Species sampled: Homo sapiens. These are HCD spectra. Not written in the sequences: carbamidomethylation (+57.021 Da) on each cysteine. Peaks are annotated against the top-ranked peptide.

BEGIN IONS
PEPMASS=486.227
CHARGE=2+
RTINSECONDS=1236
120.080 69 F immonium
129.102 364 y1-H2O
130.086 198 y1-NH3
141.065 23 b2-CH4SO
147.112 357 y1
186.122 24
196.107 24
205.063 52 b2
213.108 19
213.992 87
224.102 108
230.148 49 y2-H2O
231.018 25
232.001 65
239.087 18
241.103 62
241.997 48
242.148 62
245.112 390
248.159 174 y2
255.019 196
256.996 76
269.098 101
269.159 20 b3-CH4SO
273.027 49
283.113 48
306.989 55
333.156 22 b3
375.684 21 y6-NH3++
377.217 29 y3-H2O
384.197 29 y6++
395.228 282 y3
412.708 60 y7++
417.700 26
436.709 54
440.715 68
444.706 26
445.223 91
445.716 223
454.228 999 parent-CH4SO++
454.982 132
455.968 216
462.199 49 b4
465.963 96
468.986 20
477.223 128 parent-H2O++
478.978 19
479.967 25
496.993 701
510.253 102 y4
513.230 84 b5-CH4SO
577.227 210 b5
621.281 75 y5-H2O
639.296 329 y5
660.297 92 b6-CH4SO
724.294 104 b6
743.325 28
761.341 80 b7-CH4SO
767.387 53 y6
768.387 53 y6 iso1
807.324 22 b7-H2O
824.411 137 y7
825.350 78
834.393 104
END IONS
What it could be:
  M(+15.99)GKEDFTK | confident, 99%
Formula: C41H66N10O15S
Calculated mass: 970.4430 Da
Bond coverage: 7 of 7
From protein: Dihydropyrimidinase-related protein 5 (DPYSL5, Q9BPU6)
Order not shown by the fragments: none